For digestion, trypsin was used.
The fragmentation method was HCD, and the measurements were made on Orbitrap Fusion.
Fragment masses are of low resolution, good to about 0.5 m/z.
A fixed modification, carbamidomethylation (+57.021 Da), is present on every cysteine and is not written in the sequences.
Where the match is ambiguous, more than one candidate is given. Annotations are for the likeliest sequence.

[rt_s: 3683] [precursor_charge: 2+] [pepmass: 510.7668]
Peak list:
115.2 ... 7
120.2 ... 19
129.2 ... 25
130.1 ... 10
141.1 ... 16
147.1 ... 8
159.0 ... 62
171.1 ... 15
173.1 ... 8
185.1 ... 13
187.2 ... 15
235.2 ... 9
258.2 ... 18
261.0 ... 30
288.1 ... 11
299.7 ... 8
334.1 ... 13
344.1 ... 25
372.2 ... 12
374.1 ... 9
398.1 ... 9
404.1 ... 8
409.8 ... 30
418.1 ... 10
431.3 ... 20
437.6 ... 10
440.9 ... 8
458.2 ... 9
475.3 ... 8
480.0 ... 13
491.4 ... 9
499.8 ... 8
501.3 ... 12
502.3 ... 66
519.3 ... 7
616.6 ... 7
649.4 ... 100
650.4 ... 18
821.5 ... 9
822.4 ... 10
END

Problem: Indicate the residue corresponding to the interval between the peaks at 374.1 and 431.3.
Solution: The gap is 57.2, which matches glycine (G), residue mass 57.0.

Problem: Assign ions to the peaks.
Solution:
115.2,b2
120.2,immonium F
129.2,y1-H2O
147.1,y1
159.0,immonium W
187.2,y2-NH3
261.0,y3
344.1,a4
372.2,b4
374.1,y4
431.3,y5
502.3,y6
519.3,b5
649.4,y7
650.4,y7 isotope

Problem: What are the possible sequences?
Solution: GGAWFAGLGGK - high, 99%